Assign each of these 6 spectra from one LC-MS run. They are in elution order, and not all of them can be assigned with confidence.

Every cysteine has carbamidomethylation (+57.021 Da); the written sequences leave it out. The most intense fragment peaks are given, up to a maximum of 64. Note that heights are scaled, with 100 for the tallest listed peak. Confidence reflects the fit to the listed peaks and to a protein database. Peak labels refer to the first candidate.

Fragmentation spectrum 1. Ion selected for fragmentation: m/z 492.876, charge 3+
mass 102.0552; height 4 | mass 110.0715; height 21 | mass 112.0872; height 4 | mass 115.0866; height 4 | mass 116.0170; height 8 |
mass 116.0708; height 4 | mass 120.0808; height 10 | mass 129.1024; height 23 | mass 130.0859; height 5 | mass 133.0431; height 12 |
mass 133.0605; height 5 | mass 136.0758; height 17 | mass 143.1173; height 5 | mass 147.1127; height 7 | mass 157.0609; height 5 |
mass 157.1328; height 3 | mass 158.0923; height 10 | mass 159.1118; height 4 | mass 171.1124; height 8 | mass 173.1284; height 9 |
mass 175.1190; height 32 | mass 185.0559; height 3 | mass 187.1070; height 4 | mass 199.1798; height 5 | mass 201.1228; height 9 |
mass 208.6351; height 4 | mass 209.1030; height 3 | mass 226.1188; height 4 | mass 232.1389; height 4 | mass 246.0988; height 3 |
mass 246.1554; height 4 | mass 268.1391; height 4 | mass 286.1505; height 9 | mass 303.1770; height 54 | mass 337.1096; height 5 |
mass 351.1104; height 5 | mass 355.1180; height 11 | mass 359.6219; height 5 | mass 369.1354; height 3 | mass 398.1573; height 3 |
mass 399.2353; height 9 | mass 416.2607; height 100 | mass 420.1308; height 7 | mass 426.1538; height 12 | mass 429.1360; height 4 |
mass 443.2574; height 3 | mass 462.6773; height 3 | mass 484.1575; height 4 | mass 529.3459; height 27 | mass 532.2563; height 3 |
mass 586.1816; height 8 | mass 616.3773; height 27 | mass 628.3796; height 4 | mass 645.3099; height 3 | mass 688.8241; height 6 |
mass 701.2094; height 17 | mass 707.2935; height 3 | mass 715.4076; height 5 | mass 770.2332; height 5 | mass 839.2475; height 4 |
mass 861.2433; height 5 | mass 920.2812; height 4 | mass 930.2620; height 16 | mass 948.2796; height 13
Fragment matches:
| m/z | ion |
|---|---|
| 175.1190 | y1 +R |
| 246.1554 | y2 +A |
| 303.1770 | y3 +G |
| 416.2607 | y4 +L |
| 208.6351 | y4 2+ |
| 529.3459 | y5 +I |
| 616.3773 | y6 +S |
| 355.1180 | b3 +GCH |
| 426.1538 | b4 +A |
| 586.1816 | b5 +C |
| 701.2094 | b6 +D |
| 351.1104 | b6 2+ |
| 861.2433 | b7 +C |
| 948.2796 | b8 +S |
| 158.0923 | y1-NH3 |
| 286.1505 | y3-NH3 |
| 399.2353 | y4-NH3 |
| 337.1096 | b3-H2O |
| 930.2620 | b8-H2O |
| 398.1573 | a4 |
| 920.2812 | a8 |
| 143.1173 | int. LG-CO |
| 171.1124 | int. LG |
| 173.1284 | int. SI-CO |
| 201.1228 | int. SI |
| 209.1030 | int. HA |
| 369.1354 | int. CHA |
| 484.1575 | int. HACD |
| 110.0715 | imm(H) |
| 112.0872 | imm(R-NH3) |
| 133.0431 | imm(C(cam)) |
Peptide call: GCHACDCSILGAR, probability 0.99
Modified residues: only the fixed ones
Chemical formula: C56H93N21O20S3
Explained intensity: 71%
Protein's organism: Mus musculus

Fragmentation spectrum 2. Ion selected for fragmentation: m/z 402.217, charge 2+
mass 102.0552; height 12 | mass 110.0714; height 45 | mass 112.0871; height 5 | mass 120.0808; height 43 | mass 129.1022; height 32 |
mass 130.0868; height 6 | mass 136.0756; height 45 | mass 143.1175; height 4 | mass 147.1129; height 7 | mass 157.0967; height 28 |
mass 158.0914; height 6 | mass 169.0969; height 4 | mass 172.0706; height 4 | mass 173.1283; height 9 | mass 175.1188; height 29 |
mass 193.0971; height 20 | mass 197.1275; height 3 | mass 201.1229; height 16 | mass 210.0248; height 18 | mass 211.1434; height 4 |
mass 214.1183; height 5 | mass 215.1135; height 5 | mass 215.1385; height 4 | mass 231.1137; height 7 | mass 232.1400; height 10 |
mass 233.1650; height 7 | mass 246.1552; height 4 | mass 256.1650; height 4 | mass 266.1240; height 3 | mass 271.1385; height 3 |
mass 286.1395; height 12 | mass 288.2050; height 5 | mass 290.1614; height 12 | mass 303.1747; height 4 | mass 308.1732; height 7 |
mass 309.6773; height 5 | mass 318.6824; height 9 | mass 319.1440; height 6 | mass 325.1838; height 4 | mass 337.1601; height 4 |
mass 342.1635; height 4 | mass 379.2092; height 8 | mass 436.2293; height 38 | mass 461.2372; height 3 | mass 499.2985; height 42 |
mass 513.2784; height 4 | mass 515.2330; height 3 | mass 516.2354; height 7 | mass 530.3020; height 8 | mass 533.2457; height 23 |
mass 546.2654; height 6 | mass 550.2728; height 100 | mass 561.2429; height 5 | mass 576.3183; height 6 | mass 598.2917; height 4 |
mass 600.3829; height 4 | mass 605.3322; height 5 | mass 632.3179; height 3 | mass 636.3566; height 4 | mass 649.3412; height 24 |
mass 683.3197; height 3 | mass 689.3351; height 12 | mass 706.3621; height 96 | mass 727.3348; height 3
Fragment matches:
| m/z | ion |
|---|---|
| 175.1188 | y1 +R |
| 288.2050 | y2 +L |
| 516.2354 | b5 |
| 158.0914 | y1-NH3 |
| 201.1229 | a2 |
| 102.0552 | imm(E) |
| 112.0871 | imm(R-NH3) |
Peptide call: VEESALR, probability 0.35

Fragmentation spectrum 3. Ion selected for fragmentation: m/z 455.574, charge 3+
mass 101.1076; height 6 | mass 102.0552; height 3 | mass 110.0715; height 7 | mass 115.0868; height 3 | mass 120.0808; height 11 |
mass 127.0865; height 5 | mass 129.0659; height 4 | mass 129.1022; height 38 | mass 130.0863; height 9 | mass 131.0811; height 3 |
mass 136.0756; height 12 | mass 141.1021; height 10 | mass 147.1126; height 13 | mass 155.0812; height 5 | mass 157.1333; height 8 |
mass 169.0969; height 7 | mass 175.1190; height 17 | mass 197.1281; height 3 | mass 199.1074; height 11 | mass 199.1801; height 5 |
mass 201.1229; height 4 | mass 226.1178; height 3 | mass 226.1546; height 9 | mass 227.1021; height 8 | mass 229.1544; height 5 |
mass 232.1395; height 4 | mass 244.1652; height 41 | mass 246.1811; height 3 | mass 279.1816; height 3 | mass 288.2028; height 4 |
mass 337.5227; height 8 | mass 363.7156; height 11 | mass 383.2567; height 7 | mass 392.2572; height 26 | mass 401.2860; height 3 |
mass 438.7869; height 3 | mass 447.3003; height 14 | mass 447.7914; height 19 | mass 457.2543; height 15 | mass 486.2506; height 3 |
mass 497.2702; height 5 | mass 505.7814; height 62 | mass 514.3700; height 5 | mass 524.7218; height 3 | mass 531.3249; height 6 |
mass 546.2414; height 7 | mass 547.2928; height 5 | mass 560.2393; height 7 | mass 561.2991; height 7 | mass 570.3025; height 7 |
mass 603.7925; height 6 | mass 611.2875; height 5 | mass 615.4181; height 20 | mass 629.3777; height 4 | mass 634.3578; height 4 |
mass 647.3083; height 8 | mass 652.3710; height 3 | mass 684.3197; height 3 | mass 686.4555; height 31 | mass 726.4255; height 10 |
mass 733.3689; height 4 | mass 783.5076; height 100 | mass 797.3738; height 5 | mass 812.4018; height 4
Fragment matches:
| m/z | ion |
|---|---|
| 175.1190 | y1 +R |
| 457.2543 | y8 2+ |
| 505.7814 | y9 2+ +P |
| 570.3025 | y10 2+ +E |
| 129.0659 | b2 +AG |
| 226.1178 | b3 +P |
| 497.2702 | y9-NH3 2+ |
| 561.2991 | y10-H2O 2+ |
| 102.0552 | imm(E) |
Peptide call: AGPEPPAMVRPSR, probability 0.90
Modified residues: none
Chemical formula: C58H97N19O17S
Explained intensity: 18%
Protein's organism: Mus musculus
Probable co-eluting peptide: KPATLLLR/2 at m/z 456.30, with b2 226.1546, y2 288.2028, y3 401.2860, y4 514.3700, y5 615.4181, y6 686.4555, y7 783.5076

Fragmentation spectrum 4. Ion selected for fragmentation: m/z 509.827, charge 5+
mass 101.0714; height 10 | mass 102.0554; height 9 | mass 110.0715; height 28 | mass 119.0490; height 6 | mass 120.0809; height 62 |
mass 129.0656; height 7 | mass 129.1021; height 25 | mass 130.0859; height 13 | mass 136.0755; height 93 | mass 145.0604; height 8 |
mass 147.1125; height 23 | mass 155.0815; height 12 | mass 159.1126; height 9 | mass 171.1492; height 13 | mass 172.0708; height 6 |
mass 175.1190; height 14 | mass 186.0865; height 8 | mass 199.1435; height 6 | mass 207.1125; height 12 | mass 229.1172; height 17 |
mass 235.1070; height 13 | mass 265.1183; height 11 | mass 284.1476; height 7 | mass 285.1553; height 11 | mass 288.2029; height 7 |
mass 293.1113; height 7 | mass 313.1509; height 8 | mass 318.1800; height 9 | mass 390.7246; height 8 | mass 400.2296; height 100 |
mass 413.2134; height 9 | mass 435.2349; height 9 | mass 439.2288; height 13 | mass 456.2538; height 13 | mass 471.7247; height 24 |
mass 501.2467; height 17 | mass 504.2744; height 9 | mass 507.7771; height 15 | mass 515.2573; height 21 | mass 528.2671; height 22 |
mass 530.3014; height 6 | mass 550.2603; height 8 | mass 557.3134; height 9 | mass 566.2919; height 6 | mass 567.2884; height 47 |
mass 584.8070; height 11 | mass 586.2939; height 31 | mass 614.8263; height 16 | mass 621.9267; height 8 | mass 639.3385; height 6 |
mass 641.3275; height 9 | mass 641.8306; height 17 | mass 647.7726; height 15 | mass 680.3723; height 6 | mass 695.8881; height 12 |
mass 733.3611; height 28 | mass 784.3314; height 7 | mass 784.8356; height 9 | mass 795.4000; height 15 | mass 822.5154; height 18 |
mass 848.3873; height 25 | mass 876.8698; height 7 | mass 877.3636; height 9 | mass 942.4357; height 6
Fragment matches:
| m/z | ion |
|---|---|
| 147.1125 | y1 +K |
| 435.2349 | y3 +CK |
| 647.7726 | y9 2+ |
| 784.3314 | y11 2+ +SW |
| 876.8698 | y13 2+ +GQ |
| 145.0604 | b2 +GS |
| 129.1021 | y1-H2O |
| 130.0859 | y1-NH3 |
| 313.1509 | b4-H2O |
| 101.0714 | imm(Q) |
| 102.0554 | imm(E) |
| 110.0715 | imm(H) |
| 120.0809 | imm(F) |
| 136.0755 | imm(Y) |
| 784.8356 | y11 2+ isotope |
| 877.3636 | y13 2+ isotope |
Peptide call: GSSVVAYEGQSWHDYCFHCKK, probability 0.90
Modified residues: only the fixed ones
Chemical formula: C112H157N31O34S2
Explained intensity: 32%
Protein's organism: Mus musculus

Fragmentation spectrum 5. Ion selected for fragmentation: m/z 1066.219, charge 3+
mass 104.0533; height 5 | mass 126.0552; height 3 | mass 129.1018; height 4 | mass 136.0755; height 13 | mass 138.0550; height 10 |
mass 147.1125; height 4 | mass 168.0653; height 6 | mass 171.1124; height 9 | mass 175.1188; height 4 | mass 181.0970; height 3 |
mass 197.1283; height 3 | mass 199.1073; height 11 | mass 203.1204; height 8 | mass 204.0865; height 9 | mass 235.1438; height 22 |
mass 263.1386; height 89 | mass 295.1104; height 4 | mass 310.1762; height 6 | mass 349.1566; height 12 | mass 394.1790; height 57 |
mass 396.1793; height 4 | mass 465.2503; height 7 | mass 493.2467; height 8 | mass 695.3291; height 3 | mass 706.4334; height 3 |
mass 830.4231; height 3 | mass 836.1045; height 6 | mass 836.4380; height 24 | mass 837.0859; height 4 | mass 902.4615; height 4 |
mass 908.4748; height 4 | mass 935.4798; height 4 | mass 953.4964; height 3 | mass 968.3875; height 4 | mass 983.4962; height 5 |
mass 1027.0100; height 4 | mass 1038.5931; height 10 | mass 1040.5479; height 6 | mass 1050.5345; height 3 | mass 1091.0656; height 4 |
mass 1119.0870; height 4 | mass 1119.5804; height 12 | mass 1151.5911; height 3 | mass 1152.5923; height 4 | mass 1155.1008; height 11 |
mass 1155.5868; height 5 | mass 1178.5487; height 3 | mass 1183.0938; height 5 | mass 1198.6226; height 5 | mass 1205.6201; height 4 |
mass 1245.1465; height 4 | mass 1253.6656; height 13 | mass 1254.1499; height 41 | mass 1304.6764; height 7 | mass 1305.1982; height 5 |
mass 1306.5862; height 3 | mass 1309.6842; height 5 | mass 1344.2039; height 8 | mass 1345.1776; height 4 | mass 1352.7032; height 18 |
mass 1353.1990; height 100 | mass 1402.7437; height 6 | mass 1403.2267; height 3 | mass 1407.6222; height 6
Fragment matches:
| m/z | ion |
|---|---|
| 147.1125 | y1 +K |
| 310.1762 | y2 +Y |
| 1151.5911 | y10 |
| 983.4962 | y17 2+ |
| 1119.0870 | y20 2+ +GTL |
| 1352.7032 | y25 2+ |
| 263.1386 | b2 +VY |
| 394.1790 | b3 +M |
| 493.2467 | b4 +V |
| 129.1018 | y1-H2O |
| 1245.1465 | y23-NH3 2+ |
| 235.1438 | a2 |
| 465.2503 | a4 |
| 104.0533 | imm(M) |
| 136.0755 | imm(Y) |
| 1119.5804 | y20 2+ isotope |
| 1152.5923 | y10 isotope |
Peptide call: VYMVPTPTAGTLSCNLALRPSTLSQEVYK, probability 0.90
Modified residues: only the fixed ones
Chemical formula: C141H230N36O44S2
Explained intensity: 39%
Protein's organism: Mus musculus

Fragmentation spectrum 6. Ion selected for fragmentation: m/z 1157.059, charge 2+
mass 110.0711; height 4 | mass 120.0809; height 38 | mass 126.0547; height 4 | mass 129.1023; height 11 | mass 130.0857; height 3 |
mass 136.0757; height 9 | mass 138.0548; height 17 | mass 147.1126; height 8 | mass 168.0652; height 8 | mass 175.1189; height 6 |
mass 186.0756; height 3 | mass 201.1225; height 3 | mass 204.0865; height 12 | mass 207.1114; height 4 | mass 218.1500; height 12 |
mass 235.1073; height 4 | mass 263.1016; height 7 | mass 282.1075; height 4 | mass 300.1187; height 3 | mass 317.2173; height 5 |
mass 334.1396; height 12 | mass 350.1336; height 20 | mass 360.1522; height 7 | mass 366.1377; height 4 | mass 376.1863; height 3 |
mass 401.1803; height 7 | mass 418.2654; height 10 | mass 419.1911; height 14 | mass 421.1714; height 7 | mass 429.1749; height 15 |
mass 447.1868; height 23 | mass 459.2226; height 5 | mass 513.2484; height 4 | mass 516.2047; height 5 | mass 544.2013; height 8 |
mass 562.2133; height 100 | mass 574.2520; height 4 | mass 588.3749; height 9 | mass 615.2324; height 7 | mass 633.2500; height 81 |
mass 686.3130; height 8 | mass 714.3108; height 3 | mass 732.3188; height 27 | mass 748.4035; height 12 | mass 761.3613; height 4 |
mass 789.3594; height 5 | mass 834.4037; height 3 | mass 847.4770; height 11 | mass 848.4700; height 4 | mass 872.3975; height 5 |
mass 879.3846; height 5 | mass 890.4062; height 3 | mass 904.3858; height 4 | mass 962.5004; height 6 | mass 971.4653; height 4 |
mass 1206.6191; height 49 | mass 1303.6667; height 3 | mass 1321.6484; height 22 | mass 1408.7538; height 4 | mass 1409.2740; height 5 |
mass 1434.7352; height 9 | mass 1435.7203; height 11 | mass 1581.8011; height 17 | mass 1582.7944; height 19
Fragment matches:
| m/z | ion |
|---|---|
| 147.1126 | y1 +K |
| 218.1500 | y2 +A |
| 317.2173 | y3 +V |
| 418.2654 | y4 +T |
| 588.3749 | y6 +GL |
| 748.4035 | y7 +C |
| 847.4770 | y8 +V |
| 962.5004 | y9 +D |
| 1206.6191 | y11 +PF |
| 1321.6484 | y12 +D |
| 1434.7352 | y13 +L |
| 1581.8011 | y14 +F |
| 300.1187 | b3 +(-17.03)-QTS |
| 447.1868 | b4 +F |
| 562.2133 | b5 +D |
| 633.2500 | b6 +A |
| 732.3188 | b7 +V |
| 879.3846 | b8 +F |
| 129.1023 | y1-H2O |
| 130.0857 | y1-NH3 |
| 201.1225 | y2-NH3 |
| 282.1075 | b3-H2O |
| 429.1749 | b4-H2O |
| 544.2013 | b5-H2O |
| 615.2324 | b6-H2O |
| 714.3108 | b7-H2O |
| 419.1911 | a4 |
| 207.1114 | int. SF-CO |
| 235.1073 | int. SF |
| 263.1016 | int. FD |
| 334.1396 | int. FDA |
| 350.1336 | int. SFD |
| 360.1522 | int. DPF |
| 376.1863 | int. FLD |
| 421.1714 | int. SFDA |
| 459.2226 | int. PFDV |
| 120.0809 | imm(F) |
| 1582.7944 | y14 isotope |
Peptide call: (-17.03)-QTSFDAVFLDPFDVCGLTVAK, probability 0.99
Modified residues: cyclisation to pyroglutamate on the N-terminus
Chemical formula: C106H157N23O33S
Explained intensity: 80%
Protein's organism: Mus musculus

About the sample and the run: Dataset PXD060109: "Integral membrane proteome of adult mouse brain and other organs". Source species: Mus musculus. Conditions of this sample: genotype: wild type; material: lung; extract: integral membrane fraction (carbonate-extracted); time: adult. Peptides were generated by digestion with trypsin.